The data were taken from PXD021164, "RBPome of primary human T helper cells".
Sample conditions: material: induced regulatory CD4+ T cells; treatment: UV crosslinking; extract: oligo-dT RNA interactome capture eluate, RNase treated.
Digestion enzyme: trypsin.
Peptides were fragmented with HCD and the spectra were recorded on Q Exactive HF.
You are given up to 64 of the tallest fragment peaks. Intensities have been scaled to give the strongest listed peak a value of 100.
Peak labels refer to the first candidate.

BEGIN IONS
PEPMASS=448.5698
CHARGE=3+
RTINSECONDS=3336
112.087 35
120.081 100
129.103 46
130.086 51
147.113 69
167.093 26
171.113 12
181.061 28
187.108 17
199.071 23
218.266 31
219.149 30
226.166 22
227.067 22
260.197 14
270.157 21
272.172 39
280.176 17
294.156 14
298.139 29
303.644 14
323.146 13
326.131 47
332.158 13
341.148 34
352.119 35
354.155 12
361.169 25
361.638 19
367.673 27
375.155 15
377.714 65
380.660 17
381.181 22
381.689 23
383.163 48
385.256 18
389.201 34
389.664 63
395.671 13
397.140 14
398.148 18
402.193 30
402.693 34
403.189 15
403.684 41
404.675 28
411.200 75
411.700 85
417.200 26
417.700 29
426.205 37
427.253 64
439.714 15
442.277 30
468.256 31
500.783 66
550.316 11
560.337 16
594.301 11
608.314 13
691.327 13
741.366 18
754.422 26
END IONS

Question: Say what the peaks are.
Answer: 147.113 y1, 260.197 y2, 560.337 y5, 754.422 y6, 377.714 y6^2+, 427.253 y7^2+, 500.783 y8^2+, 550.316 y9^2+, 129.103 y1-H2O, 130.086 y1-NH3, 227.067 b2-H2O, 120.081 immonium F

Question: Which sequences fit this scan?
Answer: EDVFVH[Carbamidomethyl]QTAIK
Reliability: highly likely

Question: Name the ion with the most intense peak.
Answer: m/z: 120.081 | Ion: immonium F | Description: the immonium ion of phenylalanine

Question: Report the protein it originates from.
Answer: Y-box-binding protein 1 (YBX1, P67809), residues 82 to 92; number of other genes with the same peptide: 2.